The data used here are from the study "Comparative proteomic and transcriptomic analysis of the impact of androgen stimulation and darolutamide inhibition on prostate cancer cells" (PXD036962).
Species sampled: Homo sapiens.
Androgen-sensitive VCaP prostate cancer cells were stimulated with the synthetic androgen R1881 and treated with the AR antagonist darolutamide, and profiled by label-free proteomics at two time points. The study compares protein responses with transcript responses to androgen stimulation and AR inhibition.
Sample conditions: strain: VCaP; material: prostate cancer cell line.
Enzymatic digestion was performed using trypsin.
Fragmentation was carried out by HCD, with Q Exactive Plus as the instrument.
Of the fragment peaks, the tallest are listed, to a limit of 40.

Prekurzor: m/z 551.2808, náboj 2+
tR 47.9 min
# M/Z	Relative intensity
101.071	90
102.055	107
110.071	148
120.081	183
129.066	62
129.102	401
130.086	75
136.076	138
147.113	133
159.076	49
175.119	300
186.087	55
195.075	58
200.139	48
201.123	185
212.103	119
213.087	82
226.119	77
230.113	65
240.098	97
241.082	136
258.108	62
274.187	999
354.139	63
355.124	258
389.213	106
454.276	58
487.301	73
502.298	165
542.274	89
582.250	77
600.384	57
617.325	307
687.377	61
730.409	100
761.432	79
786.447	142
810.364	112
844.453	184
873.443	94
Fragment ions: 274.187 [y2], 617.325 [y5], 175.119 [y1], 355.124 [b3-NH3], 844.453 [y7], 502.298 [y4], 241.082 [b2-NH3], 810.364 [b7-H2O], 102.055 [imm. E], 389.213 [y3], 730.409 [y6], 240.098 [b2-H2O], 101.071 [a1], 542.274 [precursor-H2O^2], 582.250 [b5-H2O], 230.113 [a2], 354.139 [b3-H2O], 258.108 [b2]
Top candidate: QENLDIDVR
Conf.: 0.99
Other candidates: none
Mods: none
Monoisotopic mass: 1100.5462 Da
Mass error: +0.8 ppm
Source protein: N6-Methyl-AMP deaminase (MAPDA, Q6DHV7)
Species: Homo sapiens
Precursor neutral mass: 1100.547 Da
Residues the ladder does not order: Q1-E2
Looks chimeric with: GGAEGELQALR (2+, m/z 550.79): 186.087 [b3], 487.301 [y4], 600.384 [y5], 786.447 [y7]